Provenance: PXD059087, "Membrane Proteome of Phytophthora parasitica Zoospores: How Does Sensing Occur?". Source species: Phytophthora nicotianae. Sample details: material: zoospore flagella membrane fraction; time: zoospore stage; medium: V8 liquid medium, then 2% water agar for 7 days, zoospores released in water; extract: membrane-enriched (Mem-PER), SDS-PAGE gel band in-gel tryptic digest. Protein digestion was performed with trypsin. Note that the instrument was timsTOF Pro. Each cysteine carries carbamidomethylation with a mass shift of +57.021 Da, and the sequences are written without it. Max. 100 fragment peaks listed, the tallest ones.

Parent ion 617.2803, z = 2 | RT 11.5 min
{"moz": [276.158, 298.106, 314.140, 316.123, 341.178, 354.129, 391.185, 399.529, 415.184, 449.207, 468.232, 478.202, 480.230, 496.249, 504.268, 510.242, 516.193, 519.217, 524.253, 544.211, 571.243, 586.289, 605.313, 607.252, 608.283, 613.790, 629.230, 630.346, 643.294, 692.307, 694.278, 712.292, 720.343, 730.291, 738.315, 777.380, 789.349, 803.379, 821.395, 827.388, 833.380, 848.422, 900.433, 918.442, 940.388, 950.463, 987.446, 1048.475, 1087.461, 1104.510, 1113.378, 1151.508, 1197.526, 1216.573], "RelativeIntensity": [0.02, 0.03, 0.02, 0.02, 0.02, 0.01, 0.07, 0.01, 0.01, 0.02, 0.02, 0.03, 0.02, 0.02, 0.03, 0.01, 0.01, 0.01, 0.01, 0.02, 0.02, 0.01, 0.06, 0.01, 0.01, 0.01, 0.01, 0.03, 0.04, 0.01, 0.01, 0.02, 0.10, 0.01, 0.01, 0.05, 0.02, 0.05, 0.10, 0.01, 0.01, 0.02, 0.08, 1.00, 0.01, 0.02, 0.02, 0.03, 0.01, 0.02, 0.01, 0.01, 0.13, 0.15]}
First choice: EGQ[Deamidated]PTDTLDEK - very high
PTMs: deamidation on Q3
Chemical formula: C50H80N12O24
Monoisotopic mass: 1232.5408 Da
Error: +4.2 ppm
Intensity explained: 67%
Backbone bonds with an ion: 10 of 10
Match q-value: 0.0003
Measured neutral mass: 1232.546 Da
Order not fixed by the main ion series: none
Labelled peaks: y2 +EK (276.16), y3 +D (391.19), y4 +L (504.27), y5 +T (605.31), y6 +D (720.34), y7 +T (821.40), y8 +P (918.44), y9(2+) +Q[Deamidated] (524.25), y10 +G (1104.51), b6 (629.23), b7 +T (730.29), b10 +LDE (1087.46), y7-18 (803.38), y8-18 (900.43), b3-18 (298.11), b7-18 (712.29), b9-18 (940.39), prec-18(2+) (608.28), int(PTDT) (415.18), int(PTDTLD) (643.29)